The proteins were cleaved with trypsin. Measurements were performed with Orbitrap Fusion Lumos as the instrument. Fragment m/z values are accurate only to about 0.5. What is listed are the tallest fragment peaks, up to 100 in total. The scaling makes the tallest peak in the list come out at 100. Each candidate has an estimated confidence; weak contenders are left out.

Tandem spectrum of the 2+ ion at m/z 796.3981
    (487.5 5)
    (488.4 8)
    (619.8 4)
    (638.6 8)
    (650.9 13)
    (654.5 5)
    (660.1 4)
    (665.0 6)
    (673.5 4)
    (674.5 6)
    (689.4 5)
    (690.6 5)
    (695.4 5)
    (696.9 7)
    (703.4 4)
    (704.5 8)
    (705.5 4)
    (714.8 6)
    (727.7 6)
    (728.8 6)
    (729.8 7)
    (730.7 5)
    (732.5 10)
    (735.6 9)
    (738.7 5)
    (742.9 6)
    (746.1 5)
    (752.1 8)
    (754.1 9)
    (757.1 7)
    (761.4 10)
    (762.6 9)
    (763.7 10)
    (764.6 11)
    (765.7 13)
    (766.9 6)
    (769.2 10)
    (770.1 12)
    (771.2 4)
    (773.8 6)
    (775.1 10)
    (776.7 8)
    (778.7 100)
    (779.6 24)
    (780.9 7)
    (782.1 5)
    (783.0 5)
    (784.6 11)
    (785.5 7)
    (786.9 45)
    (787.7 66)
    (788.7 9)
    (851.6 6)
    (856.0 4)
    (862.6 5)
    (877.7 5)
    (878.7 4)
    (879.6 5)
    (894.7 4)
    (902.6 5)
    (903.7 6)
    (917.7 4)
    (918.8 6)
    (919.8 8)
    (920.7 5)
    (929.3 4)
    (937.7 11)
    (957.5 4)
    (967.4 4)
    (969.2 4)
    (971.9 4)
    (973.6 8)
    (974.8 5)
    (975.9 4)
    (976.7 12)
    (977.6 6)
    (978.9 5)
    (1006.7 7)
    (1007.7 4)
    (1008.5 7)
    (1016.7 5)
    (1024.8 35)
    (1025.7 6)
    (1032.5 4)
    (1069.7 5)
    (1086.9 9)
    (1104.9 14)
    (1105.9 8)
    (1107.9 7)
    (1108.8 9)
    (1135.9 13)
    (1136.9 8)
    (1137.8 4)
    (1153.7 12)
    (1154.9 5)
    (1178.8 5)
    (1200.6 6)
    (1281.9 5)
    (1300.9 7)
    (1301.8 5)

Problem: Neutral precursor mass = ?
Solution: The value is 1590.782 Da, the product of (m/z − 1.00728) and 2.

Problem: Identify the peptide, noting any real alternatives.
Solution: DMQIQNATAIM[+15.9949]IAR
P(correct): 0.90

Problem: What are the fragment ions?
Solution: y6 (690.6), b7-NH3 (784.6), prec-H2O++ (787.7), b8 (902.6), b9 (973.6), b9 isotope (974.8), y9 (976.7), y9 isotope (977.6), b10-NH3 (1069.7), b10 or y10-H2O (1086.9), y10 (1104.9), y10 isotope (1105.9)

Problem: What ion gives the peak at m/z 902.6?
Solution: Identity of m/z 902.6: b8 - the first 8 residues (DMQIQNAT), charge 1+.

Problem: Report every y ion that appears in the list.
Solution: y6, y9 and y10.

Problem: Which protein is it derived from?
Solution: T-complex protein 1, zeta subunit (SELMODRAFT_161138, D8T584), residues 65 to 78 (not unique: other genes encoding it, 1).

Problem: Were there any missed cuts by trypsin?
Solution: Missed sites: 0.